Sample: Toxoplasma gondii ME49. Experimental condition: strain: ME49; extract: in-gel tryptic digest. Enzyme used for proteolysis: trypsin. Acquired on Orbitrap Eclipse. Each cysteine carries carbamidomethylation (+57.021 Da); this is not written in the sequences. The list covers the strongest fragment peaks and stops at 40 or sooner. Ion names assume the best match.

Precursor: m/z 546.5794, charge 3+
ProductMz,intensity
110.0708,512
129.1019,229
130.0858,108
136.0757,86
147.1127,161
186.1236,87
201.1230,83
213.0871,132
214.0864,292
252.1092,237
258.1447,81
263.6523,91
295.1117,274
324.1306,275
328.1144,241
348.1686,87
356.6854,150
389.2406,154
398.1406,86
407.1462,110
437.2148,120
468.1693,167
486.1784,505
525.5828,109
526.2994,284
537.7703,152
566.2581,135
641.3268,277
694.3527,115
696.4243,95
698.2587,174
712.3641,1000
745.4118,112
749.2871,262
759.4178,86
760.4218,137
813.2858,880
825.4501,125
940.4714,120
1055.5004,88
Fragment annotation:
110.0708 immonium H
129.1019 y1-H2O
130.0858 y1-NH3
147.1127 y1
213.0871 int(PD)
252.1092 b2
258.1447 y2-H2O
263.6523 y4^2
324.1306 int(ADH)
328.1144 int(PDD)
348.1686 y6-NH3^2
356.6854 y6^2
389.2406 y3
398.1406 b7-H2O^2
407.1462 b7^2
437.2148 int(IADH)
468.1693 b4-H2O
486.1784 b4
526.2994 y4
641.3268 y5
694.3527 y6-H2O
698.2587 b6
712.3641 y6
749.2871 b7-CH4SO
813.2858 b7
825.4501 y7
940.4714 y8
1055.5004 y9
Likeliest peptide: HNM(+15.99)SPDDIADHLEK [near certain, 99%]
Modifications: oxidation on M3
Theoretical neutral mass: 1636.7151 Da
Precursor mass error: +0.8 ppm
Share of listed intensity explained: 80%
Bond coverage: 10 of 13
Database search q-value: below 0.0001
Protein's organism: Toxoplasma gondii
Observed mass: 1636.716 Da